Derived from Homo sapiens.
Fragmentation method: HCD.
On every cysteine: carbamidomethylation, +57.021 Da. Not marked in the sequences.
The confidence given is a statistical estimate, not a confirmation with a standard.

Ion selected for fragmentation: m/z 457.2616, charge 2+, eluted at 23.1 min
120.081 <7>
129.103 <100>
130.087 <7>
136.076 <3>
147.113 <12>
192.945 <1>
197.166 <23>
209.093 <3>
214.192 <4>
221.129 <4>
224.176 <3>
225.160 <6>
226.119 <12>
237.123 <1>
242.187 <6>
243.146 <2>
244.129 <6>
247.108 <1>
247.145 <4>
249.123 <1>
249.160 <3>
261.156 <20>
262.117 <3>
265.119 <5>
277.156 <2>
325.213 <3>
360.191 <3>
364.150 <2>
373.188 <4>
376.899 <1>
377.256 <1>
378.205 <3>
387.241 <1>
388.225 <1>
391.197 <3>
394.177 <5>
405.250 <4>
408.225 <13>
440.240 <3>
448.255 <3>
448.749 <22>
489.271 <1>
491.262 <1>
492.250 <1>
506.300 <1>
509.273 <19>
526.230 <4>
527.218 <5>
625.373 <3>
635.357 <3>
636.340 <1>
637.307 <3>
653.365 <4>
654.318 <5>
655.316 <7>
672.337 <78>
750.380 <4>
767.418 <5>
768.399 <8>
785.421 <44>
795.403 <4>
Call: KIYTFNK - confident, 99%
Modified residues: none | Molecular formula: C44H68N10O11 | Theoretical neutral mass: 912.5069 Da | Cleavages seen: 6 of 6 | Protein's organism: Homo sapiens | Order not fixed by the main ion series: none
Fragment matches:
ion	m/z
y1	147.113
y2	261.156
y3	408.225
y4	509.273
y5	672.337
y6	785.421
b2	242.187
b3	405.250
b4	506.300
b5	653.365
y1-H2O	129.103
y1-NH3	130.087
y2-H2O	243.146
y2-NH3	244.129
y3-NH3	391.197
y4-H2O	491.262
y4-NH3	492.250
y5-NH3	655.316
y6-NH3	768.399
b2-H2O	224.176
b2-NH3	225.160
b3-H2O	387.241
b3-NH3	388.225
b4-NH3	489.271
b5-H2O	635.357
b5-NH3	636.340
b6-NH3	750.380
a2	214.192
a3	377.256
a5	625.373
p-H2O++	448.255
p-NH3++	448.749
internal TF-CO	221.129
internal YT-CO	237.123
internal YT-H2O	247.108
internal TF	249.123
internal IY-CO	249.160
internal FN	262.117
internal YT	265.119
internal IY	277.156
internal IYT-H2O	360.191
internal IYT	378.205
internal YTFN	526.230
imm. F	120.081
imm. Y	136.076